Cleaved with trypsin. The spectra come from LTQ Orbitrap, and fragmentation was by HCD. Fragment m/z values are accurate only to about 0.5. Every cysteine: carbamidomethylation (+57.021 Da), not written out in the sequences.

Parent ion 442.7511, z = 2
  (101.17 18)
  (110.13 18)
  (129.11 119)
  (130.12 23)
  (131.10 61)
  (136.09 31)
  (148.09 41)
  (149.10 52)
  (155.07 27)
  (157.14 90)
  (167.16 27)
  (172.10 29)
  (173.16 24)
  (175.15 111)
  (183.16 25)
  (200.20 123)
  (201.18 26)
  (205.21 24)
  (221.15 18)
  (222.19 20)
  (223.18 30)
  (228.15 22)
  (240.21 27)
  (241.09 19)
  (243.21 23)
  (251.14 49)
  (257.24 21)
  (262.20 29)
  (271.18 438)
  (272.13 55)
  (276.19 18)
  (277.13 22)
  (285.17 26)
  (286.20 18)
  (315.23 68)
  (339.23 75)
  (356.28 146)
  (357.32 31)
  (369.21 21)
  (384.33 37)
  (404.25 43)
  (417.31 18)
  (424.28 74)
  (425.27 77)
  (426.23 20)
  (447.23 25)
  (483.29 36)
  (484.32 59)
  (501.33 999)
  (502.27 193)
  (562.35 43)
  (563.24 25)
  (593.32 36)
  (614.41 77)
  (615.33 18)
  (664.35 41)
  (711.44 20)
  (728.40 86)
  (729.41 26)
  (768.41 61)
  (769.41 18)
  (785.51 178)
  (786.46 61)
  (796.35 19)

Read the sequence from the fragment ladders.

The 2+ precursor ion, m/z 442.7511, has neutral mass 883.488 Da.

Start at 19.018 (water plus a proton) and follow the y series from the C-terminus:
y1 175.15: +156.13 = R
y3 404.25: +229.10 = a mass that would fit D + N, or K/Q + T
y4 501.33: +97.08 = P
y5 614.41: +113.08 = L/I
y6 728.40: +113.99 = N
y7 785.51: +57.11 = G
Final y -> MH+: 98.98 = V

The b series goes from the N-terminus, and its starting value is a proton (1.007):
b(n) 157.14: +156.13 = a mass that would fit R, or G + V
b(n) 271.18: +114.04 = N
b(n) 384.33: +113.15 = L/I

Together the steps give VGNLP[229.10 Da]R, with each open stretch written as its mass. Any L could be I.

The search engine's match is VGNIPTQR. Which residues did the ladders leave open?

229.10 Da is TQ, whose residues add up to 229.106.
Its calculated mass is 883.488 Da, and the precursor gives 883.488.

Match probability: 0.99
Peak identities:
y4+	501.33
b3+	271.18
y4+ isotope	502.27
y7+	785.51
a2+	129.11
y1+	175.15
b2+	157.14
y6+	728.40
y5+	614.41
y7+ isotope	786.46
y7-NH3+	768.41
y4-NH3+	484.32
y4++	251.14
y3+	404.25
b4+	384.33
y4-H2O+	483.29
y2-H2O+	285.17
y6+ isotope	729.41
a3+	243.21
y5+ isotope	615.33
y7-NH3+ isotope	769.41